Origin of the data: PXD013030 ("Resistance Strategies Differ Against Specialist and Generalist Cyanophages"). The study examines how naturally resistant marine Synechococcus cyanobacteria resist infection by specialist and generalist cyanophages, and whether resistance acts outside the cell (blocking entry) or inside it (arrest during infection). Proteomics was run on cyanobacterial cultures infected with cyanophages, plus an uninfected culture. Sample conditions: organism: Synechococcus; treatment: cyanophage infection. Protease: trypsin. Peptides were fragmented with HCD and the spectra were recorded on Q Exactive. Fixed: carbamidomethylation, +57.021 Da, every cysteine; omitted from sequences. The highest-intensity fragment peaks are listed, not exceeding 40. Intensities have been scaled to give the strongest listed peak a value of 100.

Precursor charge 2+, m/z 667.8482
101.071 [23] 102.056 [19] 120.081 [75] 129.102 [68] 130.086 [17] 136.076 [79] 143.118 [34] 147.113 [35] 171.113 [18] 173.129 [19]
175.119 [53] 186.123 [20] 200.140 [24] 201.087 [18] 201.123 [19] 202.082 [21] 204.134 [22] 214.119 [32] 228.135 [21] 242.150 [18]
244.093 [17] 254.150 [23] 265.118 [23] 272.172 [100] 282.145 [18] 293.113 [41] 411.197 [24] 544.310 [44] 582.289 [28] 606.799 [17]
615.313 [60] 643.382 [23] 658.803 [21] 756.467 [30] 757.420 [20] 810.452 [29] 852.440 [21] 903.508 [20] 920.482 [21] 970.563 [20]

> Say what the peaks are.
129.102 = y1-H2O, 130.086 = y1-NH3, 136.076 = immonium Y, 147.113 = y1, 186.123 = y2-H2O, 202.082 = b2, 204.134 = y2, 544.310 = y6, 643.382 = y7, 756.467 = y8, 970.563 = y10

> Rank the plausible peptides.
NSYDVIVPVSGGK
Match probability: 0.90
Could also be: none found

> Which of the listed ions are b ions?
b2.

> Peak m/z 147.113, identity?
The identity of the m/z 147.113 peak is y1: the last residue (K), charge 1+.